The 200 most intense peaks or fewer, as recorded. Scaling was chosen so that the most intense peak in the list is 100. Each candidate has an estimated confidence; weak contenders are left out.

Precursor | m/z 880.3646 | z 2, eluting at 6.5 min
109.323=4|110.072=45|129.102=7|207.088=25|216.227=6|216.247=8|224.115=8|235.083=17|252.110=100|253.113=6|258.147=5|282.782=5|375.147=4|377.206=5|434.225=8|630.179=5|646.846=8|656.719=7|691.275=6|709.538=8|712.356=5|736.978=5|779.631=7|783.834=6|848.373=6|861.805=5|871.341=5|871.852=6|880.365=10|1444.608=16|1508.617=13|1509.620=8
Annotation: 377.206 y_3 +TEK; 434.225 y_4 +G; 1508.617 y_13; 252.110 b_2 +HN; 129.102 y_1-H2O; 258.147 y_2-H2O; 235.083 b_2-NH3; 224.115 a_2; 871.341 prec-H2O++; 871.852 prec-NH3++; 880.365 prec++; 110.072 imm. H; 253.113 b_2 M+1; 1509.620 y_13 M+1
Rank 1: HNPENEM(ox)NNTEGTEK [0.60]
Neutral mass: 1758.715 Da

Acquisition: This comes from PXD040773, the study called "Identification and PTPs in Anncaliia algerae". The sample was sourced from Anncaliia algerae. The study sought new polar tube proteins of the microsporidian Anncaliia algerae. Polar tubes were purified from germinated spores, and their proteins were extracted in three ways (total extract, SDS extract, and sequential SDS then DTT extract) and identified by LC-MS/MS. Sample details: material: purified polar tubes from germinated spores; extract: 2.5% SDS extract. The protein sample was treated with trypsin for digestion. Instrument = Q Exactive HF; fragmentation = HCD.